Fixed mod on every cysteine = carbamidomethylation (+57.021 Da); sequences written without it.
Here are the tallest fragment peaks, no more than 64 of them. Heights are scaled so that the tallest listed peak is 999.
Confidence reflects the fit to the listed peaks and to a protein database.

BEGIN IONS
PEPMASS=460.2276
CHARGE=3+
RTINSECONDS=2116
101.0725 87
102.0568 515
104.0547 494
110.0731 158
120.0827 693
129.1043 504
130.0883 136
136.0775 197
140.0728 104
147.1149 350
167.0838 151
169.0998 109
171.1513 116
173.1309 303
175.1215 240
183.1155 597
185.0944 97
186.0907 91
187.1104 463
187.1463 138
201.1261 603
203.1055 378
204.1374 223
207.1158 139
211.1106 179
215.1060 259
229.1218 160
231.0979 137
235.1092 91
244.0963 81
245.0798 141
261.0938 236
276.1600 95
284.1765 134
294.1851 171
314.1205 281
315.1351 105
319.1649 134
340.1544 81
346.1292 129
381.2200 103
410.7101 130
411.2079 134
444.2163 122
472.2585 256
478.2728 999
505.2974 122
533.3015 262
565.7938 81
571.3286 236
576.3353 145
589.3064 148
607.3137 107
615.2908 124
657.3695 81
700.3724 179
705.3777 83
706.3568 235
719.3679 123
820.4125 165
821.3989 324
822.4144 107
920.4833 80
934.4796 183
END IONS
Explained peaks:
| m/z | ion |
|---|---|
| 147.1149 | y1 +K |
| 284.1765 | y2 +H |
| 472.2585 | y4 +ST |
| 571.3286 | y5 +V |
| 700.3724 | y6 +E |
| 934.4796 | y8 +SF |
| 231.0979 | b2 +TE |
| 346.1292 | b3 +D |
| 129.1043 | y1-H2O |
| 130.0883 | y1-NH3 |
| 203.1055 | a2 |
| 102.0568 | imm E |
| 110.0731 | imm H |
| 120.0827 | imm F |
Interpretation: TEDVSFEVSTHK
Assignment confidence: secure, 99%
Other candidates: none close
Formula: C59H91N15O23
Monoisotopic mass: 1377.6412 Da
Error: +14.3 ppm
Matched intensity: 29%
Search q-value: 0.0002
Precursor neutral mass: 1377.661 Da
Order not fixed by the main ion series: T1-E2, S5-F6, S9-T10
Looks chimeric with: EVEVVDEAAMKR (3+, m/z 459.24): y1 175.1215, b2 229.1218, y4 505.2974, y5 576.3353, y6 705.3777, y7 820.4125

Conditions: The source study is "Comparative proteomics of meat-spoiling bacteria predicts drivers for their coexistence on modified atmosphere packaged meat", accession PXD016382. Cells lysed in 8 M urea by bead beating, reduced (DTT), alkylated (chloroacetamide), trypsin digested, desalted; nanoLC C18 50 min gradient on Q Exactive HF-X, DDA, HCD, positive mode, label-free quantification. The sample: material: bacterial cells; medium: meat simulation medium; time: exponential growth phase. Cleavage enzyme: trypsin. Instrument: Q Exactive HF-X, HCD.